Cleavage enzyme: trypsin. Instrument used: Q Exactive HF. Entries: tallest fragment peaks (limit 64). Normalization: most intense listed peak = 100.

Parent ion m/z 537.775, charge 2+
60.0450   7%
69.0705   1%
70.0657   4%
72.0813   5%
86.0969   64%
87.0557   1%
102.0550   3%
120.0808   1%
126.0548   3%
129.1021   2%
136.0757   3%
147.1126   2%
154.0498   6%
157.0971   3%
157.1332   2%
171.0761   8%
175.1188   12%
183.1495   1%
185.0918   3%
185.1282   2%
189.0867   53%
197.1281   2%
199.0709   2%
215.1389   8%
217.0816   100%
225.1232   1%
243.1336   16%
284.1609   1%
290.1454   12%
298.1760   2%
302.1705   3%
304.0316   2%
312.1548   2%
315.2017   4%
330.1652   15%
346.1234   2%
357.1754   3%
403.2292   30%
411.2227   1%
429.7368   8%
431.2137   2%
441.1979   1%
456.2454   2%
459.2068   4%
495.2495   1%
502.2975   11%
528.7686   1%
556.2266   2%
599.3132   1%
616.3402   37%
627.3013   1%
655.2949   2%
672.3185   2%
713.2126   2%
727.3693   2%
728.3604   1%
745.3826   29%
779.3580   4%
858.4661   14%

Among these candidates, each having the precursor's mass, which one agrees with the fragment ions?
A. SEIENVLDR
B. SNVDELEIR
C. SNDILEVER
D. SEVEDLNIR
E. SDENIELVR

Candidate A: SEIENVLDR. Matched ions (b and y): 12 for A, 1 for B, 3 for C, 4 for D and 2 for E.

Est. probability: 0.99
Peak annotations: 217.0816 is b2+; 86.0969 is imm. L/I; 189.0867 is a2+; 616.3402 is y5+; 403.2292 is y3+; 745.3826 is y6+; 243.1336 is int EI; 330.1652 is b3+; 858.4661 is y7+; 175.1188 is y1+; 290.1454 is y2+; 502.2975 is y4+; 215.1389 is int EI-CO; 429.7368 is y7++; 60.0450 is a1+; 72.0813 is imm. V; 459.2068 is b4+; 357.1754 is int IEN; 302.1705 is a3+; 102.0550 is imm. E; 727.3693 is y6-H2O+; 672.3185 is b6+; 556.2266 is b5-NH3+; 431.2137 is a4+; 655.2949 is b6-NH3+; 199.0709 is b2-H2O+; 456.2454 is int IENV; 312.1548 is b3-H2O+; 225.1232 is int EI-H2O; 599.3132 is y5-NH3+; 728.3604 is y6-NH3+; 528.7686 is parent-H2O++; 441.1979 is b4-H2O+; 87.0557 is imm. N